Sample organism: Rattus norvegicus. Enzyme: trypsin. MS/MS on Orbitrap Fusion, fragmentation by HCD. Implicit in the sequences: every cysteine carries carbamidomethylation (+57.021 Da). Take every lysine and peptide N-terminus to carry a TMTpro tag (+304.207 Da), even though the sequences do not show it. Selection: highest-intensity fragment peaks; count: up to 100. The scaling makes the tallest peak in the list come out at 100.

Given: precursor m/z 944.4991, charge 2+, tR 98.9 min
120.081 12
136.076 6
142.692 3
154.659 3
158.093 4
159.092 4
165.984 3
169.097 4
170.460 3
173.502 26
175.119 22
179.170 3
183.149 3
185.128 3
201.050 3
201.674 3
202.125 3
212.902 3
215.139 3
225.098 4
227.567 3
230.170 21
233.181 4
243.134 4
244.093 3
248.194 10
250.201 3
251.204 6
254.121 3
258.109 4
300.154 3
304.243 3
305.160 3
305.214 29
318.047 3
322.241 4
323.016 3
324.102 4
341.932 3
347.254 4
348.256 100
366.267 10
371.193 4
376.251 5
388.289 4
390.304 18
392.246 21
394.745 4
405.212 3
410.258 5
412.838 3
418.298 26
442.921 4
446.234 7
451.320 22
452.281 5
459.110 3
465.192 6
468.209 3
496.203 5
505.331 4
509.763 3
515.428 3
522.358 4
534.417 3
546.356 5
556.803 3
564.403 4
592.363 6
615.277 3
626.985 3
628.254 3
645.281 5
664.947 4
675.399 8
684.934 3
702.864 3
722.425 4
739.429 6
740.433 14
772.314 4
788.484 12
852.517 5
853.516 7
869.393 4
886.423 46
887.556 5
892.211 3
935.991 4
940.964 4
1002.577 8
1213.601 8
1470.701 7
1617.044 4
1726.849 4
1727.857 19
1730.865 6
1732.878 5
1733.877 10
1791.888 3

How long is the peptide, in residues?
The peptide is 12 residues long.

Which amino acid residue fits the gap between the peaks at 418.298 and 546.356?
The difference is 128.058, which corresponds to glutamine (Q), residue mass 128.059.

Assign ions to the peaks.
175.12 y1 +R
645.28 y4 +YCF
886.42 y6 +QL
1213.60 y9 +LVD
1470.70 y11 +QE
418.30 b1 +L
546.36 b2 +Q
675.40 b3 +E
788.48 b4 +L
887.56 b5 +V
1002.58 b6 +D
158.09 y1-NH3
305.16 y2-NH3
465.19 y3-NH3
628.25 y4-NH3
869.39 y6-NH3
390.30 a1
935.99 precursor-NH3^2+
371.19 internal-QEL
405.21 internal-QLY
120.08 immonium F
136.08 immonium Y
305.21 intact tag

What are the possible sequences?
1) LQELVDQLYCFR (confidence 0.99)

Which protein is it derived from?
Tetratricopeptide repeat protein 5 (Ttc5, Q5BK48), residues 16 to 27.

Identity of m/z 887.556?
m/z: 887.556 | Ion: b5 | Description: the first 5 residues (LQELV), charge 1+